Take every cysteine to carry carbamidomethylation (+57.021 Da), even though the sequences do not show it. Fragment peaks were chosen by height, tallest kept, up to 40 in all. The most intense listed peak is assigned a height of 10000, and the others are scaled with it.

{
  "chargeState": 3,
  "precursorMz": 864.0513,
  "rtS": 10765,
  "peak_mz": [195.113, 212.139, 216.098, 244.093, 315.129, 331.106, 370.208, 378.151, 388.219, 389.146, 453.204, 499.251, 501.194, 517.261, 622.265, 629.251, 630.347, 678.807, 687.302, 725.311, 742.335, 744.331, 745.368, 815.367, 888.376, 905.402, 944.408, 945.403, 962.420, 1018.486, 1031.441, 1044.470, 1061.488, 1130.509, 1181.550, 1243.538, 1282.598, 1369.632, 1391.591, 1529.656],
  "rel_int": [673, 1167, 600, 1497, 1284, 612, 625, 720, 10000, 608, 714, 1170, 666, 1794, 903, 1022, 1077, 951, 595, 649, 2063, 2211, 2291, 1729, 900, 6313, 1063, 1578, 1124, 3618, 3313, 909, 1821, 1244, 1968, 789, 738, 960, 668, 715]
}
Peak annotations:
  216.098 a2
  244.093 b2
  315.129 b3
  370.208 y4-H2O
  388.219 y4
  389.146 internal LCD
  453.204 y8^2
  499.251 y5-H2O
  501.194 b5
  517.261 y5
  629.251 b6
  630.347 y6
  725.311 b7-NH3
  742.335 b7
  745.368 y7
  888.376 b8-NH3
  905.402 b8
  944.408 b9-H2O
  945.403 b9-NH3
  962.420 b9
  1018.486 y9
  1044.470 b10-NH3
  1061.488 b10
  1181.550 y10
  1282.598 y11
  1369.632 y12
  1391.591 b13-H2O
  1529.656 y13
What it could be:
1. NEAGEQIYGVCSTYLCDIEPGSK 0.99
Formula: C109H168N28O41S2; Calculated monoisotopic mass: 2589.1363 Da; Precursor error: -1.6 ppm; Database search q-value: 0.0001; Measured neutral mass: 2589.132 Da

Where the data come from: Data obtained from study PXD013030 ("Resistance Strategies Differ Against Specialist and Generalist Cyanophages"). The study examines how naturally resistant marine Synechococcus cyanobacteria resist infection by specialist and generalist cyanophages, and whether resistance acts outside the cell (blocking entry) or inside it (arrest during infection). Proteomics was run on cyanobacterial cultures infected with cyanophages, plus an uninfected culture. Sample details: organism: Synechococcus; treatment: cyanophage infection. Peptides were produced with trypsin as the protease. The instrument in this experiment was Q Exactive; ions were fragmented by HCD.